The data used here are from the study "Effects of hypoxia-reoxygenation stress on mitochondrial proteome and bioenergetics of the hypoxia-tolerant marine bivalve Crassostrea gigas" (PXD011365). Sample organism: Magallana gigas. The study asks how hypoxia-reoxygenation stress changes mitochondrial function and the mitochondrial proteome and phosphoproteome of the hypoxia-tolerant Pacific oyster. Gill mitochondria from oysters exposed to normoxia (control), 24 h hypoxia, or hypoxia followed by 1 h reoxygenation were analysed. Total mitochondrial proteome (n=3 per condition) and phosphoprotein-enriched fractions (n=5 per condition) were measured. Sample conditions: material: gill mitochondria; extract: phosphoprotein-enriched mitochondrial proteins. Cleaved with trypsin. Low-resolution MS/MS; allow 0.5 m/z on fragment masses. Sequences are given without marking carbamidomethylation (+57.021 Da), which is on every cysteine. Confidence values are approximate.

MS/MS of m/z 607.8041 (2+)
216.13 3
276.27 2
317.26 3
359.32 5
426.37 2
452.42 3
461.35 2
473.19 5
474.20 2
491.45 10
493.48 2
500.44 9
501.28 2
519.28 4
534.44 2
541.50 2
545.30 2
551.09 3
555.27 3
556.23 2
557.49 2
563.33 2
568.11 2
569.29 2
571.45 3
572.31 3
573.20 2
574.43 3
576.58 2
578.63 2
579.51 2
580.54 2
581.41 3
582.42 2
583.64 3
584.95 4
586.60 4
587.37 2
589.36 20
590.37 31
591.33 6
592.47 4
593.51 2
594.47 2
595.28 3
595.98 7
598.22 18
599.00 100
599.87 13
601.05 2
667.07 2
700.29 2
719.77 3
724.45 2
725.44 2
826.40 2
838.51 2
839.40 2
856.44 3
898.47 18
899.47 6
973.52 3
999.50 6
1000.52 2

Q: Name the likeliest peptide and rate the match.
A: {"TNTPTNLNPDK": "almost certain, 99%"}

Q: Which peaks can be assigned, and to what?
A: {"b2": 216.13, "b3": 317.26, "y3": 359.32, "y4": 473.19, "y4 13C": 474.20, "y9-H2O 2+": 491.45, "y9 2+": 500.44, "precursor-H2O 2+": 599.00, "y6": 700.29, "b7-H2O": 724.45, "b8-H2O": 838.51, "b8-NH3": 839.40, "b8": 856.44, "y8": 898.47, "y8 13C": 899.47, "y9": 999.50, "y9 13C": 1000.52}

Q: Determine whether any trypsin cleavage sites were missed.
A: No, none.